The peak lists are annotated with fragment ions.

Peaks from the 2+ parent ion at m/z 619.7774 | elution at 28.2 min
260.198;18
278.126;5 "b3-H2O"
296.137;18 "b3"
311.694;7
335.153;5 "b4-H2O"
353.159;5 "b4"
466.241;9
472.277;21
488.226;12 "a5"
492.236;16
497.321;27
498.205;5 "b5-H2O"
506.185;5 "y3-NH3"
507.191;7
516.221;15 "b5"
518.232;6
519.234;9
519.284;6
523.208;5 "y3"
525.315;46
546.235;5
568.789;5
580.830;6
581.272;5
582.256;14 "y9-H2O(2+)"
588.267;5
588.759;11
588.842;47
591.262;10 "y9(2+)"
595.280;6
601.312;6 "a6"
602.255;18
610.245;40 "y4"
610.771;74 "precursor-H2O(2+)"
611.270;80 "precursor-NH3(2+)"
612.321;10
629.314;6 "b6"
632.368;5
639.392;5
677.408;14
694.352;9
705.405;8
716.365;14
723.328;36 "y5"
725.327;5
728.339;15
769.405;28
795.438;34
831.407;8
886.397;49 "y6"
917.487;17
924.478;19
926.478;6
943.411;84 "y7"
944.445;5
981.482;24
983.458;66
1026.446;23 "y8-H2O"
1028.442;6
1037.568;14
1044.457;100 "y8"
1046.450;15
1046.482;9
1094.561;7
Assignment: GHTGYLSC[Propionamide]C[Propionamide]R (prob. 0.99)
Calculated mass: 1237.5332 Da; Measured neutral mass: 1237.540 Da; Peptide ends: one end was not made by the enzyme; Residues the ladder does not order: C8-R10

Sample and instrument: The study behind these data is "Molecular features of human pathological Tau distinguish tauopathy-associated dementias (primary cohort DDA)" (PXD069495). Organism: Homo sapiens. Conditions of this sample: material: cerebral cortex; clinical group: chronic traumatic encephalopathy; extract: sarkosyl-insoluble fraction. Enzyme: trypsin. Instrument of acquisition: timsTOF Pro.